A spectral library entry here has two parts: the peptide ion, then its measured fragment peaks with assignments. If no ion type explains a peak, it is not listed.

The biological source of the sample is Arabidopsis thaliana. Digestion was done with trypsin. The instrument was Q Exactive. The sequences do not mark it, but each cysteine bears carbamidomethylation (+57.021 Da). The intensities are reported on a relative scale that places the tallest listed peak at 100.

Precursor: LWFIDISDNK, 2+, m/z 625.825
m/z 87.056; abundance 7; id immonium N
m/z 120.081; abundance 100; id immonium F
m/z 129.103; abundance 84; id y1-H2O
m/z 130.086; abundance 21; id y1-NH3
m/z 147.113; abundance 27; id y1
m/z 159.092; abundance 27; id immonium W
m/z 173.129; abundance 11; id internal-IS-CO
m/z 201.124; abundance 16; id internal-IS
m/z 229.119; abundance 4; id internal-ID
m/z 244.130; abundance 7; id y2-NH3
m/z 261.157; abundance 27; id y2
m/z 272.176; abundance 33; id a2
m/z 300.171; abundance 32; id b2
m/z 376.186; abundance 27; id y3
m/z 463.215; abundance 21; id y4
m/z 576.292; abundance 13; id y5
m/z 691.332; abundance 12; id y6
m/z 804.402; abundance 8; id y7
m/z 951.475; abundance 13; id y8
Assignment confidence: almost certain